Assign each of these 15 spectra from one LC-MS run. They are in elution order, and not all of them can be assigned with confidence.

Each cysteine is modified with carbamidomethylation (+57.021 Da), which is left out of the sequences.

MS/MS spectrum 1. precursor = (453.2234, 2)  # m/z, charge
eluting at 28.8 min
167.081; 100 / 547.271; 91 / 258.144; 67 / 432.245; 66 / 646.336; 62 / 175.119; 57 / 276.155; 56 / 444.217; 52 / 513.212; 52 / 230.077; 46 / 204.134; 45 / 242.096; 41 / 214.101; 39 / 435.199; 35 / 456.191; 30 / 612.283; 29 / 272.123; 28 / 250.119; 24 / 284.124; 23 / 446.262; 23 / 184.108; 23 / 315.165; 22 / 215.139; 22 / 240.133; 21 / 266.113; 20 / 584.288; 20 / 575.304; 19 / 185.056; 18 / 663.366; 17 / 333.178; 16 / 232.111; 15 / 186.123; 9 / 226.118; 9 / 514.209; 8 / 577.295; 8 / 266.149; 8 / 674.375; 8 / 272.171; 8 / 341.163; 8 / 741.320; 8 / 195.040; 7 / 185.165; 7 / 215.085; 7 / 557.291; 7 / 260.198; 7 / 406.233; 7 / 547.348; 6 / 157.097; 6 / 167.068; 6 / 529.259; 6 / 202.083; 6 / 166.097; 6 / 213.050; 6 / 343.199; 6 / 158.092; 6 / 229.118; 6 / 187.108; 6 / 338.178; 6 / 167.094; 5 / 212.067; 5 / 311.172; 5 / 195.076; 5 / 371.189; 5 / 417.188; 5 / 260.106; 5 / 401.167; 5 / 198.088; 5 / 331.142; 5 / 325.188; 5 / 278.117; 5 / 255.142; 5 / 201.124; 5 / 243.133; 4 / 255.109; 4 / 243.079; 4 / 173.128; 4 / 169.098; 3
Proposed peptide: QMVDGVEK
Chance of being right: 80%
Peak annotations: 547.271 = y5+, 258.144 = y2-H2O+, 432.245 = y4+, 646.336 = y6+, 276.155 = y2+, 444.217 = parent-H2O++, 513.212 = b5-H2O+, 242.096 = b2-H2O+, 456.191 = b4-H2O+, 612.283 = b6-H2O+, 272.123 = internal VDG, 232.111 = a2+, 341.163 = b3-H2O+, 741.320 = b7-H2O+, 157.097 = internal GV, 529.259 = y5-H2O+, 229.118 = internal VE, 371.189 = internal VDGV, 260.106 = b2+, 401.167 = internal DGVE, 201.124 = internal VE-CO, 243.079 = b2-NH3+
Probable co-eluting peptide: DNVEIEGK (2+, m/z 452.22): 204.134 = y2+, 230.077 = b2+, 333.178 = y3+, 446.262 = y4+, 575.304 = y5+, 674.375 = y6+

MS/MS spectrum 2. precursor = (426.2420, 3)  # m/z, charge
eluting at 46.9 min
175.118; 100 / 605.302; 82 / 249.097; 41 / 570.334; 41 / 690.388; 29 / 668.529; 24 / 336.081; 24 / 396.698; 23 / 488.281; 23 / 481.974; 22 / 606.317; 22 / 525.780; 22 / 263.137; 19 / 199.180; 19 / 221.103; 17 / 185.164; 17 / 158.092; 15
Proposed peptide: LLAQGSHPNALR
Chance of being right: 85%
PTMs: none
Precursor mass error: -0.5 ppm
Share of listed intensity explained: 36%
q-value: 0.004
Source protein: DegV domain-containing protein (PA0841, Q9I599)
Protein's organism: Pseudomonas aeruginosa
Residues the ladder does not order: A3-S6, H7-L11
Peak annotations: 175.118 = y1+, 570.334 = b6+, 525.780 = y10++, 199.180 = a2+, 158.092 = y1-NH3+

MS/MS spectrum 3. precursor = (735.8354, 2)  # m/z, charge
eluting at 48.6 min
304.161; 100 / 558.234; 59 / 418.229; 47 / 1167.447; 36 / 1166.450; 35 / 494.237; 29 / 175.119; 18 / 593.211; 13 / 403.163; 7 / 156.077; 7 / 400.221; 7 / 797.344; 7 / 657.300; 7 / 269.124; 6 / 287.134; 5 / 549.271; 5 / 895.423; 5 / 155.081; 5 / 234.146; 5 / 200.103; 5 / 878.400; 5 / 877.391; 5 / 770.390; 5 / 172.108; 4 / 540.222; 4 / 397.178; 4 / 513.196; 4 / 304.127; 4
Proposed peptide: no peptide assigned

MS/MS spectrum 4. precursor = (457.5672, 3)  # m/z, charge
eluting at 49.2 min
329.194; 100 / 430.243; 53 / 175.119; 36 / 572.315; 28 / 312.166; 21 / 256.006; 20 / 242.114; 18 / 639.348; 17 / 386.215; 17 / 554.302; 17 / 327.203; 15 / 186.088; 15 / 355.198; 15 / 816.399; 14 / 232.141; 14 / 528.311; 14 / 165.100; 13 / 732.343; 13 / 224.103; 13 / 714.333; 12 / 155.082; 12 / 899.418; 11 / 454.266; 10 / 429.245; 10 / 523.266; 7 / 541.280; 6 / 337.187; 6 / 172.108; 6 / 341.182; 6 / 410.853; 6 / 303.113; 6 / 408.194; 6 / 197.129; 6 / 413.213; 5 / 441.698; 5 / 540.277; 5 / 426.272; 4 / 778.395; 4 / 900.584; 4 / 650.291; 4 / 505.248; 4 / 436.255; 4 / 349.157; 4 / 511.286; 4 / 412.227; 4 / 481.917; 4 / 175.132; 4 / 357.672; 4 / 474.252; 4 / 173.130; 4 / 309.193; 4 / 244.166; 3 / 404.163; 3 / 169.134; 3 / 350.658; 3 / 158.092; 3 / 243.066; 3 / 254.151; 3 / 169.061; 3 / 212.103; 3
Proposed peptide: unknown

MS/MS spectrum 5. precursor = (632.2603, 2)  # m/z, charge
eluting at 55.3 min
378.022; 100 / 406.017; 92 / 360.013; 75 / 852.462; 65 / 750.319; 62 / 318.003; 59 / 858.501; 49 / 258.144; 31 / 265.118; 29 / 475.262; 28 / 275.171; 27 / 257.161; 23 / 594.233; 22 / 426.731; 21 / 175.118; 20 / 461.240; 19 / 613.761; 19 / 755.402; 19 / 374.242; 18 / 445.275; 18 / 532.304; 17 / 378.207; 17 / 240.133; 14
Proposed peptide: unknown

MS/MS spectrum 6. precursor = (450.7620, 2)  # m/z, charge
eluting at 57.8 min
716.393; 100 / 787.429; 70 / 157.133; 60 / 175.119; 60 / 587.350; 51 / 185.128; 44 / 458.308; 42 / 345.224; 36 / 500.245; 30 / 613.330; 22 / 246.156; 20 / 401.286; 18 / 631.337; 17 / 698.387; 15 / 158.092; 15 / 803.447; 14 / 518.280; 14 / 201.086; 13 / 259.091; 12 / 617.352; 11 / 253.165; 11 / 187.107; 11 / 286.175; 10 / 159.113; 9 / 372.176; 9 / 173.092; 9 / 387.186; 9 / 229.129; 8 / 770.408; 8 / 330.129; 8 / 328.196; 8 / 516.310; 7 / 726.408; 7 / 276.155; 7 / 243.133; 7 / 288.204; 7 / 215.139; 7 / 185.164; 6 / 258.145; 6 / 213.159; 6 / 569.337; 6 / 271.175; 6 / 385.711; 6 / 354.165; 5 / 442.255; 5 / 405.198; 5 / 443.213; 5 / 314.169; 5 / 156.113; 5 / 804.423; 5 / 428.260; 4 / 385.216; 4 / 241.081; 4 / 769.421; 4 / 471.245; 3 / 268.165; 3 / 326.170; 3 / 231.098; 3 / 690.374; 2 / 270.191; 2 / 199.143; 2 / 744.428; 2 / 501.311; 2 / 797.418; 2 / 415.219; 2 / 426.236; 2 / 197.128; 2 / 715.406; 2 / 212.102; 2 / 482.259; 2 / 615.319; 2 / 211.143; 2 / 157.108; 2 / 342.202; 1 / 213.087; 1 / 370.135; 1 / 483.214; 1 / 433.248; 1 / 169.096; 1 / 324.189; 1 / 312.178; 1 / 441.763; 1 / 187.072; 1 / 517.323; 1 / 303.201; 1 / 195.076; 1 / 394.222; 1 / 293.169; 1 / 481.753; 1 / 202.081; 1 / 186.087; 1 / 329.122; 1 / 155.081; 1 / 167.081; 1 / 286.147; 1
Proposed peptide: LAEEIVAR
Chance of being right: 98%
PTMs: none
Precursor mass error: +2.0 ppm
Share of listed intensity explained: 71%
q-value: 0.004
Source protein: Tyrosine--tRNA ligase 2 (tyrS2, Q9I5Q3)
Protein's organism: Pseudomonas aeruginosa
Residues the ladder does not order: none
Peak annotations: 716.393 = y6+, 787.429 = y7+, 157.133 = a2+, 175.119 = y1+, 587.350 = y5+, 185.128 = b2+, 458.308 = y4+, 345.224 = y3+, 246.156 = y2+, 698.387 = y6-H2O+, 158.092 = y1-NH3+, 201.086 = internal AE, 259.091 = internal EE, 286.175 = a3+, 372.176 = internal EEI, 173.092 = internal AE-CO, 229.129 = y2-NH3+, 770.408 = y7-NH3+, 330.129 = internal AEE, 328.196 = y3-NH3+, 726.408 = b7+, 243.133 = internal EI, 215.139 = internal EI-CO, 185.164 = internal IV-CO, 213.159 = internal IV, 569.337 = y5-H2O+, 354.165 = internal EEI-H2O, 443.213 = b4+, 314.169 = b3+, 385.216 = y7-H2O++, 241.081 = internal EE-H2O, 769.421 = y7-H2O+, 471.245 = internal EEIV, 231.098 = internal EE-CO, 415.219 = a4+, 157.108 = y1-H2O+, 342.202 = internal EIV, 324.189 = internal EIV-H2O, 394.222 = y7++
Probable co-eluting peptide: LRDDILR (2+, m/z 450.77): 270.191 = b2+, 288.204 = y2+, 401.286 = y3+, 500.245 = b4+, 516.310 = y4+, 613.330 = b5+, 631.337 = y5+

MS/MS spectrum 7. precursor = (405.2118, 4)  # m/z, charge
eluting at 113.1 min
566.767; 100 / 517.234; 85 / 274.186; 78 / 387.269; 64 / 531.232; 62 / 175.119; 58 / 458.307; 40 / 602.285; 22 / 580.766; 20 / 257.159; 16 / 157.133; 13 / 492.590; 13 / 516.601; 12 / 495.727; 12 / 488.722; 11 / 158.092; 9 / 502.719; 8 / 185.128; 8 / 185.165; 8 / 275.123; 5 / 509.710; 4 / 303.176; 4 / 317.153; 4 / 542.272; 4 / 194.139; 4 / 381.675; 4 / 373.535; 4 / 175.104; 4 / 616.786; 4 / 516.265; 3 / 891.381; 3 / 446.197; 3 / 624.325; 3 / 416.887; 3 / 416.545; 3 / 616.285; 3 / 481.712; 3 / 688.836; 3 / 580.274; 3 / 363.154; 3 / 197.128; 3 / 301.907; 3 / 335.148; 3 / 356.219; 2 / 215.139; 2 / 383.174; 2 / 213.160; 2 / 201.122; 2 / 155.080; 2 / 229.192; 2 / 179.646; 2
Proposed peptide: AEGQRTQELAM[Oxidation]LVR
Chance of being right: 30%
Peak annotations: 274.186 = y2+, 387.269 = y3+, 175.119 = y1+, 257.159 = y2-NH3+, 158.092 = y1-NH3+, 303.176 = y5++, 542.272 = b5+, 194.139 = y3++, 616.786 = b11++ isotope, 516.265 = y13+++, 616.285 = b11++

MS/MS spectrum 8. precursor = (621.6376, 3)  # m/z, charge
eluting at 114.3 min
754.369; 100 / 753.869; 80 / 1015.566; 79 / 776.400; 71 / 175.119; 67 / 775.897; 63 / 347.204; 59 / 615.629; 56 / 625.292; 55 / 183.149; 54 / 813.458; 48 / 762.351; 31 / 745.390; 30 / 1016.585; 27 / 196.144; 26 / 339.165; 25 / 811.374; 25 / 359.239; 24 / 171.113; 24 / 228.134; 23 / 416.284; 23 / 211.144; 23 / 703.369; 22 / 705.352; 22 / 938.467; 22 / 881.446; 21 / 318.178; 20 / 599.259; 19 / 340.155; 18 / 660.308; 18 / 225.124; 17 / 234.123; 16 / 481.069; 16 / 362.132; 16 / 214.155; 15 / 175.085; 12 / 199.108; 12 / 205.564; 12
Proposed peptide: no confident match

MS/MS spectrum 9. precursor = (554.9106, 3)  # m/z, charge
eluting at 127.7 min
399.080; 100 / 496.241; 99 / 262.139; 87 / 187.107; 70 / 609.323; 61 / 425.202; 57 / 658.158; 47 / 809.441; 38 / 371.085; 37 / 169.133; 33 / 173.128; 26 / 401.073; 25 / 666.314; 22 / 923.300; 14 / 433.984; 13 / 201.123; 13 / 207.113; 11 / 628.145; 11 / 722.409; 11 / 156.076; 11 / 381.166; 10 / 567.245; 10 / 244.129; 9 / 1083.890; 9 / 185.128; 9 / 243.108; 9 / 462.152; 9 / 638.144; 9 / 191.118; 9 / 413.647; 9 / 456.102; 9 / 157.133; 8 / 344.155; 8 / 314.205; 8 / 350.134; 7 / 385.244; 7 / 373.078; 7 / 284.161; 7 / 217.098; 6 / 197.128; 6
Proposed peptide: no reliable match

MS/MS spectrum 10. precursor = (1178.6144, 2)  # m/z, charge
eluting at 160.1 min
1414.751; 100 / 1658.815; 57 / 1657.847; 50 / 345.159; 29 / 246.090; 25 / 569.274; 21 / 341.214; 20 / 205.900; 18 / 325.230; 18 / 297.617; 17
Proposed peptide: MNVQLIGADPQQLDLSQLSSAK
Chance of being right: 60%
Peak annotations: 1414.751 = y13+, 1657.847 = y16+, 345.159 = b3+, 246.090 = b2+, 569.274 = b5-NH3+

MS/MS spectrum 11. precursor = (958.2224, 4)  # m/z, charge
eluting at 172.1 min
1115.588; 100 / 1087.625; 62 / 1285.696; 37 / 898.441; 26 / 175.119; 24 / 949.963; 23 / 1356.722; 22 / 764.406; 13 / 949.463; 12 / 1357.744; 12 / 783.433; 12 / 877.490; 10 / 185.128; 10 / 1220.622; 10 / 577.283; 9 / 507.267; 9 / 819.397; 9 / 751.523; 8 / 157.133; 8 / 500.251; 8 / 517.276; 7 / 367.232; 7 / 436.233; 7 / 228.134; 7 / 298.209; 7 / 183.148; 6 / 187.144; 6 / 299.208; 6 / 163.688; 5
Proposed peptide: no reliable match

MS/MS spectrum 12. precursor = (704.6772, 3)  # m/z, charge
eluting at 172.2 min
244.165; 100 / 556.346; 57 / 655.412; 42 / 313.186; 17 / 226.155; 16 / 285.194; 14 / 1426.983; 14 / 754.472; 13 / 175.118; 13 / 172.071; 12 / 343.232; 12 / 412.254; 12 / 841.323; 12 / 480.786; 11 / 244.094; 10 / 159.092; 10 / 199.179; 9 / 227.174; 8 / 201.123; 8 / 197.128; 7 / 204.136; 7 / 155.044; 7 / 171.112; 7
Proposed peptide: no confident match

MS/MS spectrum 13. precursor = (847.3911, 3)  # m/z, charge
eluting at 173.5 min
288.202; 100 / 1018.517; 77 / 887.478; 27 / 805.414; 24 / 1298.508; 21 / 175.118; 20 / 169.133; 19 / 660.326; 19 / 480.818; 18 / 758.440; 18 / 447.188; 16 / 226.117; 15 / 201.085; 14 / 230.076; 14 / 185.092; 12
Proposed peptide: ASDQGPNAGQNDNGPVMEEILDLR
Chance of being right: 60%
Peak annotations: 288.202 = y2+, 1018.517 = y8+, 887.478 = y7+, 175.118 = y1+, 758.440 = y6+, 230.076 = internal ND

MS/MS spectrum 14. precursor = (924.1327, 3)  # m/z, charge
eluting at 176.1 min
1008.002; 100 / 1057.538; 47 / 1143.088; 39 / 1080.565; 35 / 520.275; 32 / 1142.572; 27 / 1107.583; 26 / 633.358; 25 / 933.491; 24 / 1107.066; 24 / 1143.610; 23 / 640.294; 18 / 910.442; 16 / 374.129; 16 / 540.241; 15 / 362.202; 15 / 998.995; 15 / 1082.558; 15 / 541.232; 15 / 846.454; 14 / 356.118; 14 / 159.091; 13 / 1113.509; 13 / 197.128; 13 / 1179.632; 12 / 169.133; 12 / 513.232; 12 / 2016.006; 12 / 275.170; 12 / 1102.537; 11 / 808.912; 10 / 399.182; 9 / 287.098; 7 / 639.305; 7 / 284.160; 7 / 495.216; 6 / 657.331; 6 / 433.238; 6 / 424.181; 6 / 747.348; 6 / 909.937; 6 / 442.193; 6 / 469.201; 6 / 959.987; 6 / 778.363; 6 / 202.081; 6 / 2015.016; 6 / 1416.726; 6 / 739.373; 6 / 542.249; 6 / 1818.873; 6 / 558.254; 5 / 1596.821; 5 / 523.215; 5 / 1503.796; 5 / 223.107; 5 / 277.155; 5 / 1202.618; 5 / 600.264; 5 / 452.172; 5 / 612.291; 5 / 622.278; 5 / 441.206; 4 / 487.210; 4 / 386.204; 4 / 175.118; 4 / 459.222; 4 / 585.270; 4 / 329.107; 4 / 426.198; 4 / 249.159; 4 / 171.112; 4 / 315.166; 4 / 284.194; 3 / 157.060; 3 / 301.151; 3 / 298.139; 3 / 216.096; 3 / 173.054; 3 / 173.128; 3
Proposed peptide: no reliable match

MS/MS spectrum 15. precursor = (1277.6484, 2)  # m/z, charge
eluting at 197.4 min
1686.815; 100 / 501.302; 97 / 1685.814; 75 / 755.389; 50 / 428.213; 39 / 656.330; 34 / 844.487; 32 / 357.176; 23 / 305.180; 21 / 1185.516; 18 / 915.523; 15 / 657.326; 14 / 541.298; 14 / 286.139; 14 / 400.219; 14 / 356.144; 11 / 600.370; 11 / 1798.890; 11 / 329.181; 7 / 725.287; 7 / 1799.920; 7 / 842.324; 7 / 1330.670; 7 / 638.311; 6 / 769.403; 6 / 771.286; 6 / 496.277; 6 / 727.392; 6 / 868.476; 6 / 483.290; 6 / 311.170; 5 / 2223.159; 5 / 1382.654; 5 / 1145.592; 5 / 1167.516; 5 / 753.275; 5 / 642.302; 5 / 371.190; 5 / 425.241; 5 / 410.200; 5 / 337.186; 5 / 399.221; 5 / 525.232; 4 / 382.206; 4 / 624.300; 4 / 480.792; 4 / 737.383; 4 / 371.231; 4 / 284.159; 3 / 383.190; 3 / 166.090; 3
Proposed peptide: unassigned

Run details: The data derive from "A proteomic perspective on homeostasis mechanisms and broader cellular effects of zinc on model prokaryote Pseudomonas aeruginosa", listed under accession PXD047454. In terms of species, the sample is from Pseudomonas aeruginosa PAO1. Cell pellets lysed in HEPES/SDS, benzonase, DTT/iodoacetamide, magnetic bead (SP3-like) clean-up, trypsin digestion; C18 nanoLC 240-min gradient on Q Exactive, DDA top10 and DIA 24 m/z windows. Digestion enzyme: trypsin. MS instrument: Q Exactive.